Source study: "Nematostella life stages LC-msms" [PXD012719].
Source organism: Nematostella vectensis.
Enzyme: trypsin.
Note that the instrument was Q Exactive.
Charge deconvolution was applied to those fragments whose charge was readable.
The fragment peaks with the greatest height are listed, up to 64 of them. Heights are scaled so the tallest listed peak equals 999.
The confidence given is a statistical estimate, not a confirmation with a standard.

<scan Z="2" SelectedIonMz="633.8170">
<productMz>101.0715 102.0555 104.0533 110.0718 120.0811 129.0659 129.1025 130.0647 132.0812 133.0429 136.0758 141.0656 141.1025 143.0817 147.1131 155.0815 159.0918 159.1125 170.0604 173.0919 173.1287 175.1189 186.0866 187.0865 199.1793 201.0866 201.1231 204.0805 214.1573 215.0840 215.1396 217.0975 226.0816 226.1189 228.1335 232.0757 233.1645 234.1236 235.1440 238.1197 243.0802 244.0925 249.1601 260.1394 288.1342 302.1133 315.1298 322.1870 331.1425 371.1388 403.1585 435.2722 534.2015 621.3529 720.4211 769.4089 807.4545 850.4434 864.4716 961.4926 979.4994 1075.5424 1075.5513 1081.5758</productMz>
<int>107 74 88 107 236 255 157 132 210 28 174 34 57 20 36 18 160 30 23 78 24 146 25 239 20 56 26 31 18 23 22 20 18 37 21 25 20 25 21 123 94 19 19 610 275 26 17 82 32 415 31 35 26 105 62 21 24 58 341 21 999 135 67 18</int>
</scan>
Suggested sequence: TWDGSVWIFR, 0.99
Calculated mass: 1265.6193 Da | Explained intensity: 49% | Neutral mass: 1265.619 Da | Order not fixed by the main ion series: T1-W2
Ions assigned: y1 at 175.1189, y2 at 322.1870, y3 at 435.2722, y4 at 621.3529, y5 at 720.4211, y6 at 807.4545, y7 at 864.4716, y8 at 979.4994, b2 at 288.1342, b3 at 403.1585, y8-H2O at 961.4926, a2 at 260.1394, internal-WD at 302.1133, immonium F at 120.0811, immonium W at 159.0918